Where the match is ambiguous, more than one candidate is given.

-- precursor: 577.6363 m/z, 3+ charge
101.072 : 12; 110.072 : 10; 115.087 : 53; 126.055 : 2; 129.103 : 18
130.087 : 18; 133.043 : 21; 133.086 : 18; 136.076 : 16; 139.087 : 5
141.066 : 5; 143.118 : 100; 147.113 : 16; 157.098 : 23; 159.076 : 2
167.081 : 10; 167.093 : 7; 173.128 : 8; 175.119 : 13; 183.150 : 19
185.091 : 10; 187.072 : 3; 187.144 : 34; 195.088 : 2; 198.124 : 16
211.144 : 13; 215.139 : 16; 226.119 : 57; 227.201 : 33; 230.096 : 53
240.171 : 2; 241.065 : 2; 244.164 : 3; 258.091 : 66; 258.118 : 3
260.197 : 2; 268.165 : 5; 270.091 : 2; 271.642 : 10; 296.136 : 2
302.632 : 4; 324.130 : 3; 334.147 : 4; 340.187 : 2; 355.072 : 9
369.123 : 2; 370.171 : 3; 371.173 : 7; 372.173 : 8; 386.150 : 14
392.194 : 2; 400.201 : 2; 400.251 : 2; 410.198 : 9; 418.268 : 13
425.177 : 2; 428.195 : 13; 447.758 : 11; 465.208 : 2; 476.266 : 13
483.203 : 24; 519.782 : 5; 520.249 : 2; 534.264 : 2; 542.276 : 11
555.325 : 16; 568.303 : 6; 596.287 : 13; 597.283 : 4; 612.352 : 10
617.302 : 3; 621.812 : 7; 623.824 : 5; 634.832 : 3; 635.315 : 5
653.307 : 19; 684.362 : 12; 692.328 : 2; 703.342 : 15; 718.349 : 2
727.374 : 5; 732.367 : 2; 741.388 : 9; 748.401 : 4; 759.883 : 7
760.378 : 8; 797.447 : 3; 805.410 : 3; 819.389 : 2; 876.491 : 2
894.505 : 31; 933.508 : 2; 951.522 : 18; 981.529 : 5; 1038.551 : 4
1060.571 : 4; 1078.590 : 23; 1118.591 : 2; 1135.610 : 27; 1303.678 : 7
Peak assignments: 101.072: imm(Q); 110.072: imm(H); 129.103: y1-18; 130.087: y1-17; 133.043: imm(C(cam)); 143.118: a1; 147.113: y1; 240.171: a2; 260.197: y2; 268.165: b2; 296.136: int. HGT; 324.130: int. EHG; 340.187: int. PIE; 386.150: int. C(cam)PQ; 400.201: a3; 400.251: y4-18; 418.268: y4; 425.177: int. EHGT; 428.195: b3; 447.758: y8^2; 483.203: int. PC(cam)PQ; 534.264: int. PIEHG; 555.325: y5; 635.315: int. PIEHGT; 653.307: b5; 684.362: y6; 732.367: y13^2; 797.447: y7; 819.389: b7-18; 876.491: y8-18; 894.505: y8; 981.529: y9; 1060.571: y10-18; 1078.590: y10
Suggested sequence: (cam)-IPC(cam)PQPSPIEHGTIK - weak

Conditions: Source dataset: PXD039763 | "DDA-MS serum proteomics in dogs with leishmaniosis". The sample originates from Canis lupus familiaris. Experimental condition: material: serum; extract: SCX elution 100 mM NH4HCO3. The digest was prepared with trypsin. Tandem mass spectra were obtained on Q Exactive.